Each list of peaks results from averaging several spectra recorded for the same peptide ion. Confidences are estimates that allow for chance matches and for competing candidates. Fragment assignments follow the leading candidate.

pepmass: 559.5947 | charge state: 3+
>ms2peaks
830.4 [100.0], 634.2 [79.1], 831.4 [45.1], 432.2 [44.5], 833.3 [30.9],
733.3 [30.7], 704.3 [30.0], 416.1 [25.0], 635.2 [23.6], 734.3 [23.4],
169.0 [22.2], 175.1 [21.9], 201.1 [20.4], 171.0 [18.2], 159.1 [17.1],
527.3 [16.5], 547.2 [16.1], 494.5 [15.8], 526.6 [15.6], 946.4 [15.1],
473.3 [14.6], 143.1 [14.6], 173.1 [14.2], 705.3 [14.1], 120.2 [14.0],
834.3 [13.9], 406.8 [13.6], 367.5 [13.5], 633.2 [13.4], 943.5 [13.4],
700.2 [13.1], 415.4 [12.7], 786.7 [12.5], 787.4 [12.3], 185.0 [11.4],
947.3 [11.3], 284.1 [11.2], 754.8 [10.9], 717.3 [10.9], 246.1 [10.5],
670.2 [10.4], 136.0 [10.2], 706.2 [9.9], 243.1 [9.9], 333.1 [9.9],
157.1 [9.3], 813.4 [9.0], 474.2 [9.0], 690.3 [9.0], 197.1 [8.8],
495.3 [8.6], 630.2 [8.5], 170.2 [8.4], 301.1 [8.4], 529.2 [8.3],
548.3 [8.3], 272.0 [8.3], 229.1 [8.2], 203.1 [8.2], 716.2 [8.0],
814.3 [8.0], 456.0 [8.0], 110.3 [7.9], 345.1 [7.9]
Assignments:
136.0  imm(Y)
157.1  y1-H2O
173.1  y3(2+)
175.1  y1
229.1  y2-NH3
246.1  y2
301.1  b3-H2O
345.1  y3
367.5  y7(2+) or b6(2+)
432.2  y4
547.2  y5
634.2  y6
635.2  y6 M+1
716.2  b6-H2O or b13(2+)
733.3  y7
813.4  y8-NH3
830.4  y8
831.4  y8 M+1
943.5  y9
ID: NGM[+15.9949]DYHIPVSDSVAR, probability 99%
Modifications: oxidation on M3; Calculated mass: 1675.7624 Da; Explained intensity: 44%; Bonds covered: 9 of 14; Residues whose order the peaks leave open: N1-H6

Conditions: Sampled organism(s): Zea mays. The fragments were produced by HCD. Fragment m/z values are accurate only to about 0.5.